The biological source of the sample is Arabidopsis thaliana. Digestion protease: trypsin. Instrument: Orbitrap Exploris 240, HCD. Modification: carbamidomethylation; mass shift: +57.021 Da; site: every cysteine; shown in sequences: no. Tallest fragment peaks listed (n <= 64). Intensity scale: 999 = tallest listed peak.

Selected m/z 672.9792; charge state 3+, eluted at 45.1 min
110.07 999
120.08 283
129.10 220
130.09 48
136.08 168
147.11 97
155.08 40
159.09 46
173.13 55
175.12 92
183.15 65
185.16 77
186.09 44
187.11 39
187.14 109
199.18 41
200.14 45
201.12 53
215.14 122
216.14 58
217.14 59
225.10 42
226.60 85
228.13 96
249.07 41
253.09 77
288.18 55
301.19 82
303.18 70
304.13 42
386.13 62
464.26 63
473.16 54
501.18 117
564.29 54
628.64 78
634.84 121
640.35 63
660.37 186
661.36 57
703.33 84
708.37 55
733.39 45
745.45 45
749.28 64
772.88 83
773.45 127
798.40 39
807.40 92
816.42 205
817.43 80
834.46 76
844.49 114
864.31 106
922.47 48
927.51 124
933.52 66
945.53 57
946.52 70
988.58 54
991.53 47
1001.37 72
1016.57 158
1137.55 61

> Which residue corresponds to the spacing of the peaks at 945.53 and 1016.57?
Measured gap 71.04 versus residue mass 71.04: a match to alanine (A).

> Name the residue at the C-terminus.
Aspartate, written D.

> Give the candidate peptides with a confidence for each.
RIWFGIATAHDFESHDD, probability 99%

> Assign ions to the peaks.
* 249.07 = y2+
* 386.13 = y3+
* 473.16 = y4+
* 749.28 = y6+
* 864.31 = y7+
* 1001.37 = y8+
* 501.18 = y8++
* 660.37 = b5+
* 773.45 = b6+
* 844.49 = b7+
* 945.53 = b8+
* 1016.57 = b9+
* 634.84 = b11++
* 708.37 = b12++
* 772.88 = b13++
* 816.42 = b14++
* 927.51 = b8-H2O+
* 464.26 = b8-H2O++
* 807.40 = b14-H2O++
* 745.45 = a6+
* 988.58 = a9+
* 225.10 = internal SH
* 253.09 = internal HD
* 110.07 = H immonium
* 120.08 = F immonium
* 159.09 = W immonium

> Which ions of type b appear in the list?
b5, b6, b7, b8, b9, b11, b12, b13 and b14.

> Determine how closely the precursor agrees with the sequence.
That is an error of +1.6 ppm, since the calculated m/z is 672.9781.